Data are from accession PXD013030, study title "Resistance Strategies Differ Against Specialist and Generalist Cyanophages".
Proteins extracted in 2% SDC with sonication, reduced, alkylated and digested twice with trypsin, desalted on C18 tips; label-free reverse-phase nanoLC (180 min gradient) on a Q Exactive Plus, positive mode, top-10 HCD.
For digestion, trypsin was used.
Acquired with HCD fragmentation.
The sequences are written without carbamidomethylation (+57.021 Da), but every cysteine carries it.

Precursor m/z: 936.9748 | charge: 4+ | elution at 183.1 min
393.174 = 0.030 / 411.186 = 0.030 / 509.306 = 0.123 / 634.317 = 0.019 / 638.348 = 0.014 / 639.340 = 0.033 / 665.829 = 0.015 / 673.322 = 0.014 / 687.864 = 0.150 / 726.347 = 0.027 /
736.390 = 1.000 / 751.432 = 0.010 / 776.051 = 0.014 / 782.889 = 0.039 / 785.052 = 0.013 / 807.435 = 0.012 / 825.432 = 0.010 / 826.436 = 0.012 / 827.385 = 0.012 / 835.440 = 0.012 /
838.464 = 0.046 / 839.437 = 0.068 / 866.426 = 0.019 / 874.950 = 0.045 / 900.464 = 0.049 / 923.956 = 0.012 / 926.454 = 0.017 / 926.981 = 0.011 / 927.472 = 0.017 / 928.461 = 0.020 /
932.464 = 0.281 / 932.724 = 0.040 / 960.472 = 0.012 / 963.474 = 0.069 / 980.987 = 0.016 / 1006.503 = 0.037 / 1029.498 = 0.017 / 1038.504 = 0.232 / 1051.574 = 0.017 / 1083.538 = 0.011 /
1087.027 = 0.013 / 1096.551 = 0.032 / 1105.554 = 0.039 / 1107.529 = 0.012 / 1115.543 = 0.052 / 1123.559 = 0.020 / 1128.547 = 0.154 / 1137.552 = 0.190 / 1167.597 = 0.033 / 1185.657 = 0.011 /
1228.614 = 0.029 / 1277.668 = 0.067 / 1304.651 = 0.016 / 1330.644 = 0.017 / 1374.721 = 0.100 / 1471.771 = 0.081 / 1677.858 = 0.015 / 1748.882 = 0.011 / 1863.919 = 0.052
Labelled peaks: int(PDPT) (411.19); y5 (509.31); int(PPPENV) (634.32); y6 (638.35); y12^2 (639.34); y13^2 (687.86); b12^2 (726.35); y14^2 (736.39); y7 (751.43); b13^2 (782.89); y16-18^2 (826.44); b7 (827.39); y16^2 (835.44); y8 (838.46); b14^2 (839.44); b15^2 (874.95); b16-17^2 (923.96); b8 (926.45); b16^2 (932.46); b17^2 (980.99); b18-18^2 (1029.50); b18^2 (1038.50); y10 (1051.57); b19^2 (1087.03); b20-18^2 (1128.55); b20^2 (1137.55); b10 (1167.60); y12 (1277.67); b11 (1304.65); y13 (1374.72); y14 (1471.77); b14 (1677.86); b15 (1748.88); b16 (1863.92)
Proposed peptide: DSERPEIVLQHM[+15.9949]LIADPDPTPPPENVSLEPPAPK (confidence 0.99)
Modifications: oxidation on M12
Monoisotopic mass: 3743.8716 Da
Error: -0.4 ppm
Intensity explained: 83%
Bonds covered: 20 of 33
Order not shown by the fragments: D1-I7, L9-Q10, P23-E24, N25-V26, P30-K34